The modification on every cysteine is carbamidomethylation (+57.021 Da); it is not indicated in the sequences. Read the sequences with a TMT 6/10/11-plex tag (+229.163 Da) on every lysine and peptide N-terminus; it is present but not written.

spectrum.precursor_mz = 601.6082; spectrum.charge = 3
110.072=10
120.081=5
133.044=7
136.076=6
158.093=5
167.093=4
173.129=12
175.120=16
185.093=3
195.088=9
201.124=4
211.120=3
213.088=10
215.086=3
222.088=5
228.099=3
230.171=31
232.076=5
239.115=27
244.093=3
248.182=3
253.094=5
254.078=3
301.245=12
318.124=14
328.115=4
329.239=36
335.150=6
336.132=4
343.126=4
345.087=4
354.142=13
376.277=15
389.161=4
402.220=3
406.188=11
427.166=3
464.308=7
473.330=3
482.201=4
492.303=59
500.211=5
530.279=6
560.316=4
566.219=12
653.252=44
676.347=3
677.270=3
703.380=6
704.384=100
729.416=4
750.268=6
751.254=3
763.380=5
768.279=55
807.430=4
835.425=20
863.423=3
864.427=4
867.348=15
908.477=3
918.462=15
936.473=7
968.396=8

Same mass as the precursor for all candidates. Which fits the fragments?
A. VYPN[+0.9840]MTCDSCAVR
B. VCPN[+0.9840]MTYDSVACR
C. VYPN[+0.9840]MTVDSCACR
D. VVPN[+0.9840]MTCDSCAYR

Candidate C: VYPN[+0.9840]MTVDSCACR. Matched b and y ions by option: 8 for A, 4 for B, 13 for C and 2 for D.

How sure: 99%
Interpreted peaks: y1 175.120 | y2 335.150 | y3 406.188 | y4 566.219 | y5 653.252 | y6 768.279 | y7 867.348 | y8 968.396 | b1 329.239 | b2 492.303 | b4 704.384 | b5 835.425 | b6 936.473 | y1-NH3 158.093 | y2-NH3 318.124 | y3-NH3 389.161 | y6-H2O 750.268 | y6-NH3 751.254 | b6-H2O 918.462 | a1 301.245 | a2 464.308 | a5 807.430 | a6 908.477 | int TV-CO 173.129 | int PN[+0.9840]-CO 185.093 | int TV 201.124 | int PN[+0.9840] 213.088 | int CA 232.076 | Imm-C(cam) 133.044 | Imm-Y 136.076 | whole tag 230.171